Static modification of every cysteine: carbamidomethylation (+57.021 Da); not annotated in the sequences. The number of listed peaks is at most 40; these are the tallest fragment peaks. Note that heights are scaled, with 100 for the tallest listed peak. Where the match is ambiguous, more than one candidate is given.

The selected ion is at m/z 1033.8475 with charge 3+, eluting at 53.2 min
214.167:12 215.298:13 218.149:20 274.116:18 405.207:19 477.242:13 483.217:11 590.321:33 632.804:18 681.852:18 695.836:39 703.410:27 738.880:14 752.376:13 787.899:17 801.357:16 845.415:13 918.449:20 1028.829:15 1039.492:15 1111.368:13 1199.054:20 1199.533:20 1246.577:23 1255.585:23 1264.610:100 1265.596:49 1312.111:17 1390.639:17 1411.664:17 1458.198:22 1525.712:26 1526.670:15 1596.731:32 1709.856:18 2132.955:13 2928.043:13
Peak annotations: y2 at 218.149, y9 at 1039.492, y11 at 1264.610, y11^2 at 632.804, y12 at 1411.664, y13 at 1525.712, y14 at 1596.731, y15 at 1709.856, y22^2 at 1199.054, y23^2 at 1255.585, y24^2 at 1312.111, b5 at 477.242, b6 at 590.321, b7 at 703.410, b14 at 1390.639, b14^2 at 695.836, b15^2 at 752.376, b16^2 at 787.899, b18^2 at 918.449, y23-H2O^2 at 1246.577, internal GSFI at 405.207, internal PQEQ at 483.217
Best match: GKGSFIITSSMSGHIANFPQEQTSYNVAK
Reliability: highly likely, 90%
Lower-ranked matches: n/a
Modifications: none
Molecular formula: C136H211N37O44S
Backbone bonds with an ion: 10 of 28
Protein: L-xylulose reductase (ASPBRDRAFT_46084, A0A1L9UB81)
Location: 189-217
Protein's organism: Aspergillus brasiliensis
Precursor neutral mass: 3098.521 Da

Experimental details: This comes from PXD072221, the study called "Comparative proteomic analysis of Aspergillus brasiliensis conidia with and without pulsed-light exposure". The sample was obtained from Aspergillus brasiliensis CBS 101740. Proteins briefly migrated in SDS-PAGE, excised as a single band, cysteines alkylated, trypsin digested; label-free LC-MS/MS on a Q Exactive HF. The sample: strain: CBS 101740; material: conidia; treatment: pulsed light; dose: 1.24 J/cm2. The digesting enzyme was trypsin. The data come from Q Exactive HF.